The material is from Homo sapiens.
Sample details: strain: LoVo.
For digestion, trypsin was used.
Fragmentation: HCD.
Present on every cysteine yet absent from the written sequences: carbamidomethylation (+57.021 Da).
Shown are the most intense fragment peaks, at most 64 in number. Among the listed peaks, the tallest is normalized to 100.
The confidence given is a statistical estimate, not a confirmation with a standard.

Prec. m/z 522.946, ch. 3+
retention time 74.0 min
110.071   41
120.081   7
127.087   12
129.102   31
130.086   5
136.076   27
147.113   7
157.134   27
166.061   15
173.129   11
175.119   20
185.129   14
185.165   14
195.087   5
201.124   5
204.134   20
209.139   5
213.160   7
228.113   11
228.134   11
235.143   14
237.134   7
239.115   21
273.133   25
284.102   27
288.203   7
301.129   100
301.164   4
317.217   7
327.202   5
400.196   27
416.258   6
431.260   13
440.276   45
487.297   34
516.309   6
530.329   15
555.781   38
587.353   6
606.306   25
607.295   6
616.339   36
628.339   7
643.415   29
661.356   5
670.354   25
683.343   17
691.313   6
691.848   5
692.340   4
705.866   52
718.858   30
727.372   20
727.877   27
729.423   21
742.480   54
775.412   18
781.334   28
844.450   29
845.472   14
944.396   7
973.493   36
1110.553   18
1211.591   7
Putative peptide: [Carbamyl]-IAKTHEDIEAQIR (99%)
Monoisotopic mass: 1565.8162 Da | Matched intensity: 36% | Backbone bonds with an ion: 12 of 12 | Protein match: Splicing factor 3B subunit 1 (SF3B1, O75533) | Organism: Homo sapiens
Peak assignments: 110.071 imm(H) | 129.102 a(1) | 175.119 y(1) | 228.134 b(2) | 288.203 y(2) | 416.258 y(3) | 487.297 y(4) | 555.781 y(9)(2+) | 606.306 y(10)(2+) | 616.339 y(5) | 670.354 y(11)(2+) | 705.866 y(12)(2+) | 729.423 y(6) | 844.450 y(7) | 973.493 y(8) | 1110.553 y(9) | 1211.591 y(10)